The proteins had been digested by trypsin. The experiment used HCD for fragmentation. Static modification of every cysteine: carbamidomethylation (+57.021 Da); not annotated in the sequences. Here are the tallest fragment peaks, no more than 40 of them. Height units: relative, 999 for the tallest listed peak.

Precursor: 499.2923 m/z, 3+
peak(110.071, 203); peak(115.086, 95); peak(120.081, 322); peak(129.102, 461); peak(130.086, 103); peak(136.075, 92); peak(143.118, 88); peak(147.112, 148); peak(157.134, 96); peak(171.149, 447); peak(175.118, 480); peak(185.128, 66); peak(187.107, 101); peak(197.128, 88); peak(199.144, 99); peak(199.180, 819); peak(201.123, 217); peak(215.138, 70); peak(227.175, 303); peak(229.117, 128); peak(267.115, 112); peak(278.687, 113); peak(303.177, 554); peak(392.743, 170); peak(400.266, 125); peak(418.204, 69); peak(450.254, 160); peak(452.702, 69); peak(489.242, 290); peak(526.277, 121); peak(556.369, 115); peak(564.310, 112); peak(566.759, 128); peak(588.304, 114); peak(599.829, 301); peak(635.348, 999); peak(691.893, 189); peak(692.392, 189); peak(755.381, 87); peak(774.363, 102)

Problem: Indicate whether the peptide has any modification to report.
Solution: No reportable modification.

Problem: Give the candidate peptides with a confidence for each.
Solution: LLAAIDDIDRPKR, probability 99%

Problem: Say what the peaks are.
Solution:
mz,ion
157.134,internal LA-CO
175.118,y_1
185.128,internal LA
199.180,a_2
201.123,internal ID-CO
227.175,b_2
229.117,internal ID
278.687,y_4 2+
392.743,y_6 2+
400.266,y_3
450.254,y_7 2+
556.369,y_4
564.310,y_9 2+
599.829,y_10 2+
635.348,y_11 2+
691.893,y_12 2+
692.392,y_12 2+ isotope